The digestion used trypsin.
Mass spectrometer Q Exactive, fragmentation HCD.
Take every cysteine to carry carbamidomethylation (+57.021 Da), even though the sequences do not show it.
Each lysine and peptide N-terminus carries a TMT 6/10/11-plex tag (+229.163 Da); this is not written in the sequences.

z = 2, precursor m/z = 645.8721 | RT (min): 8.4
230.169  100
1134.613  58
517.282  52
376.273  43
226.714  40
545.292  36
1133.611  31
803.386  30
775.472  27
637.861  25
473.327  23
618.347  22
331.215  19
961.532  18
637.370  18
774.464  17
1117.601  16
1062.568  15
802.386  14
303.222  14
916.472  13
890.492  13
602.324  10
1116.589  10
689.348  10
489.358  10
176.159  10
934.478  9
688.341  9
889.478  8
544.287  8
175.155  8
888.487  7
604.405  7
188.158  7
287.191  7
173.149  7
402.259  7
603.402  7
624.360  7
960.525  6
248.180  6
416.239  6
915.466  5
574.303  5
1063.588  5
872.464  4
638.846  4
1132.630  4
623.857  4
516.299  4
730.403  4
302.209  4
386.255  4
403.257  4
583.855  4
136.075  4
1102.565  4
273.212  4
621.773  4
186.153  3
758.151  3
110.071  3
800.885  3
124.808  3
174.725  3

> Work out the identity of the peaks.
230.169 tag ion, 517.282 b(3), 376.273 y(1), 637.861 precursor-NH3++ iso1, 331.215 b(1), 637.370 precursor-NH3++, 774.464 y(5), 802.386 b(6), 303.222 a(1), 489.358 y(2), 688.341 b(5), 889.478 y(6), 402.259 b(2), 603.402 y(3), 960.525 y(7), 915.466 b(7), 574.303 b(4), 872.464 y(6)-NH3, 403.257 b(2) iso1

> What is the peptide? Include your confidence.
TADGNNIK - almost certain